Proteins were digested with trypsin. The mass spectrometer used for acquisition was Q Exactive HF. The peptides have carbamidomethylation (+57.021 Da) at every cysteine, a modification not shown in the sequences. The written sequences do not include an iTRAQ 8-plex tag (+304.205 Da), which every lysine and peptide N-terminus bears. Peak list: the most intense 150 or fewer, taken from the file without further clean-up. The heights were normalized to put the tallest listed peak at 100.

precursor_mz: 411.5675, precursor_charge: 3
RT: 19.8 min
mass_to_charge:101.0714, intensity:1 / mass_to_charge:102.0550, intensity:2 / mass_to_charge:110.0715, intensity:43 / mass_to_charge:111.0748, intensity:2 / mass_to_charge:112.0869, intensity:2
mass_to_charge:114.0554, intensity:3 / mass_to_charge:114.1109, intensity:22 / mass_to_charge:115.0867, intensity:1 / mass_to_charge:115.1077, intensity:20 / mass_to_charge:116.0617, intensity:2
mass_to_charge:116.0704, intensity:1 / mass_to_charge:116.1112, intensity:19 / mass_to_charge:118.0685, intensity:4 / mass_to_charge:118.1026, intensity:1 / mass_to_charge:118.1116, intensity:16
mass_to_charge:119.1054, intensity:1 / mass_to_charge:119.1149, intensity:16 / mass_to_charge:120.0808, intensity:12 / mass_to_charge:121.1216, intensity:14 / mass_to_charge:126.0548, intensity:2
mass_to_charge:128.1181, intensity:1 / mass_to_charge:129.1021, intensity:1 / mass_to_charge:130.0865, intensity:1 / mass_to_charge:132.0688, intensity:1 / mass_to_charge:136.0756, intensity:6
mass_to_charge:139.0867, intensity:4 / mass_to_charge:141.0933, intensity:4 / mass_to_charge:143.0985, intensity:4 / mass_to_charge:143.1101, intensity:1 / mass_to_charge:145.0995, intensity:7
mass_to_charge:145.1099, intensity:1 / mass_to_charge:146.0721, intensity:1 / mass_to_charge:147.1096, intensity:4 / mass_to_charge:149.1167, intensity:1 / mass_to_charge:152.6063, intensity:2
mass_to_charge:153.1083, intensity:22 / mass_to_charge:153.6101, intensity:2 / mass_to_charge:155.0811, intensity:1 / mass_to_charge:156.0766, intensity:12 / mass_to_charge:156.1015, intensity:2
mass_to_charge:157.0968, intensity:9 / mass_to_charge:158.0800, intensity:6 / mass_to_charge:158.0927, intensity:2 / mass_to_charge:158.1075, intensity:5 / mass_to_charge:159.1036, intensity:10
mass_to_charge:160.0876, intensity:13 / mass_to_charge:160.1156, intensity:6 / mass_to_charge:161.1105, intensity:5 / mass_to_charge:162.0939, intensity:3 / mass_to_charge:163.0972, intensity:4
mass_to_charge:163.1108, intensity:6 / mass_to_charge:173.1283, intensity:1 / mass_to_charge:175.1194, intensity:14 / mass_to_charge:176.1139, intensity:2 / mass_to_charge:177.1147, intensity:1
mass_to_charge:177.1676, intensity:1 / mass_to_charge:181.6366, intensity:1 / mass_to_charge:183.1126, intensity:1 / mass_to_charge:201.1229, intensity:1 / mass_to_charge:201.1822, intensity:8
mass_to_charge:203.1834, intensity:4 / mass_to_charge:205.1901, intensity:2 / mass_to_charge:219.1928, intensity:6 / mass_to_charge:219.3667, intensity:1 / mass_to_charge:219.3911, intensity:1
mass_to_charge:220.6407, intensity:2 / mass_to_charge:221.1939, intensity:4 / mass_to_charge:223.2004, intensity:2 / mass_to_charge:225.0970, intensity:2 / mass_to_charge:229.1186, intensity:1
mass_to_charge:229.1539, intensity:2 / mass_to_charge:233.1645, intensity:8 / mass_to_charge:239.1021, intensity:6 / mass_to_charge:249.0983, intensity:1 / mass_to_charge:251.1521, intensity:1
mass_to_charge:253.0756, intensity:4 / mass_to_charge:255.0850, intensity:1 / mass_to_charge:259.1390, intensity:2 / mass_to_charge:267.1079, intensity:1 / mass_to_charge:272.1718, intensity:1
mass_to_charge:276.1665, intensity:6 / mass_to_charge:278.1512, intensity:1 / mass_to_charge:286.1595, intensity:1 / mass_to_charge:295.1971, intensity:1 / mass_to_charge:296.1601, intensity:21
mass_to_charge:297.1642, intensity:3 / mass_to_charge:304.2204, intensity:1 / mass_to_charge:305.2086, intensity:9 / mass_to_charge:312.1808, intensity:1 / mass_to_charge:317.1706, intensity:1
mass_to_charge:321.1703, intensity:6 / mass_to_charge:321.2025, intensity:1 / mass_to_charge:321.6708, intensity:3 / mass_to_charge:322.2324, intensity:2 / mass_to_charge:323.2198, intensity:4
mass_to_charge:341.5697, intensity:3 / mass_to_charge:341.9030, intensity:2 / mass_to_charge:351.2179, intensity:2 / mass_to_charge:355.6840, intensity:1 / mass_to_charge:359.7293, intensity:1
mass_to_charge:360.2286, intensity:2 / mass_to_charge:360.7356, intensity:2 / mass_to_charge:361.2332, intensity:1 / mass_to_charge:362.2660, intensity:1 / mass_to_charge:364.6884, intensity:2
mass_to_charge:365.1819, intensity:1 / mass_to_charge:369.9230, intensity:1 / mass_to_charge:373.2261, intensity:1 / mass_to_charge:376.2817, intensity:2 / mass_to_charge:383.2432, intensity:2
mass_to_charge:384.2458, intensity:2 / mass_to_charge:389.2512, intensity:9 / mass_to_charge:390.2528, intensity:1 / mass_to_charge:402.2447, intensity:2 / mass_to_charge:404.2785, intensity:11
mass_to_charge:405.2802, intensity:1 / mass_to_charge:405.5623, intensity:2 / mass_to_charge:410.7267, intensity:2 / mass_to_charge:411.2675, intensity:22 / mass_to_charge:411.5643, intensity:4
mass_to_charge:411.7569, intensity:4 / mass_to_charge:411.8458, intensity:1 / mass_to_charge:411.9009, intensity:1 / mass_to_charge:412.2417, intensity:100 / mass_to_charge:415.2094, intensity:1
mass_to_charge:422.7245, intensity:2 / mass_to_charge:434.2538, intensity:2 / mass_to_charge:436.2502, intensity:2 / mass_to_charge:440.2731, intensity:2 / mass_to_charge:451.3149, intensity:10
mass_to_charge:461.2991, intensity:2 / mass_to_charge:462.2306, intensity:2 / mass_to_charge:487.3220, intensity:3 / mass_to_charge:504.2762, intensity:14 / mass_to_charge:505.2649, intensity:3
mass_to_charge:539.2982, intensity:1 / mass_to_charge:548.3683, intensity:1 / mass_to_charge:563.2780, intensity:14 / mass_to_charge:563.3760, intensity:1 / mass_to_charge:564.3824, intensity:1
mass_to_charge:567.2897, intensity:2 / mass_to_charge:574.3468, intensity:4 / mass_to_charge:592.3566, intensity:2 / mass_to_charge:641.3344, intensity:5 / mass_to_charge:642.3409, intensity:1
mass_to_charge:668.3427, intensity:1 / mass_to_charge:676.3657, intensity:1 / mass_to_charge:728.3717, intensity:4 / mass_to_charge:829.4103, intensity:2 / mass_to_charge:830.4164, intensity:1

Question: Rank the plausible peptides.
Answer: VTSHDLTR (99%)

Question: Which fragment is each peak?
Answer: immonium H = 110.0715, immonium H iso1 = 111.0748, immonium R-NH3 = 112.0869, tag reporter = 114.1109, tag reporter = 115.1077, tag reporter = 116.1112, tag reporter = 118.1026, tag reporter = 118.1116, tag reporter = 119.1054, tag reporter = 119.1149, tag reporter = 121.1216, y(1)-NH3 = 158.0927, y(1) = 175.1194, y(2)-NH3 = 259.1390, y(2) = 276.1665, y(5)(2+) = 321.1703, y(5)(2+) iso1 = 321.6708, y(6)-H2O(2+) = 355.6840, y(6)(2+) = 364.6884, a(1) = 376.2817, y(3) = 389.2512, y(3) iso1 = 390.2528, b(1) = 404.2785, b(1) iso1 = 405.2802, precursor-H2O(3+) = 405.5623, precursor(3+) = 411.5643, precursor(3+) iso1 = 411.9009, y(7)(2+) = 415.2094, b(5)(2+) = 422.7245, b(2)-H2O = 487.3220, y(4) = 504.2762, b(3)-H2O = 574.3468, b(3) = 592.3566, y(5) = 641.3344, y(5) iso1 = 642.3409, y(6) = 728.3717, y(7) = 829.4103, y(7) iso1 = 830.4164

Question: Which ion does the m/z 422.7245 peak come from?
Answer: Peak m/z 422.7245 -> b(5)(2+): the first 5 residues (VTSHD), charge 2+.